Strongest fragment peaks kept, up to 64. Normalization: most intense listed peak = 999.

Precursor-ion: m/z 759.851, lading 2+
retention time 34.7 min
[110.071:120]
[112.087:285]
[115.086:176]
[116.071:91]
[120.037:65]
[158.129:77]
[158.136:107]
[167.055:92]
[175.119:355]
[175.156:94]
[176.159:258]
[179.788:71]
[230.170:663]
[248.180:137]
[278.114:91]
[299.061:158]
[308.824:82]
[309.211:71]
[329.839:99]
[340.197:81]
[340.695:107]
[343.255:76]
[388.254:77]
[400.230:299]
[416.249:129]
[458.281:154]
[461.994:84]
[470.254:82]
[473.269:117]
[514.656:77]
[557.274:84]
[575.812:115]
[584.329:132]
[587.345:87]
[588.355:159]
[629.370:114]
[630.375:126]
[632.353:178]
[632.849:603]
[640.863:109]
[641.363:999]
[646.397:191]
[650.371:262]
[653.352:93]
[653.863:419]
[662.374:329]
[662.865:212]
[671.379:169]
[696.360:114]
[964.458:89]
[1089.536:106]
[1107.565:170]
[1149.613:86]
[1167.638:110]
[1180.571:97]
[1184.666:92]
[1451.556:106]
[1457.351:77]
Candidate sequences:
1. [+229.1629]-WGRS[+79.9663]RS[+79.9663]PQR: 0.90
PTMs: a TMT 6/10/11-plex tag on the N-terminus, phosphorylation on S4 and phosphorylation on S6
Chemical formula: C55[13C]4H98N21[15N]O21P2
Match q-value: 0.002
Protein match: Serine/arginine repetitive matrix protein 2 (SRRM2, Q9UQ35)
Taxon: Homo sapiens
Residues whose order the peaks leave open: S4-S6, P7-Q8
Peaks accounted for: 112.087 = Imm-R-NH3, 175.119 = y1, 230.170 = cleaved tag, 388.254 = a1, 400.230 = y3, 416.249 = b1, 473.269 = b2, 629.370 = b3

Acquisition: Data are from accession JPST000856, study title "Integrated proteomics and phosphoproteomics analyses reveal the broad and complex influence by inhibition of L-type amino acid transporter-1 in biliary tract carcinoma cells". Sample source (organism): Homo sapiens. Recorded for this sample: strain: KKU-100; material: biliary tract cancer cells; extract: IMAC phosphopeptide enrichment. Digest: trypsin. These spectra were measured on Q Exactive.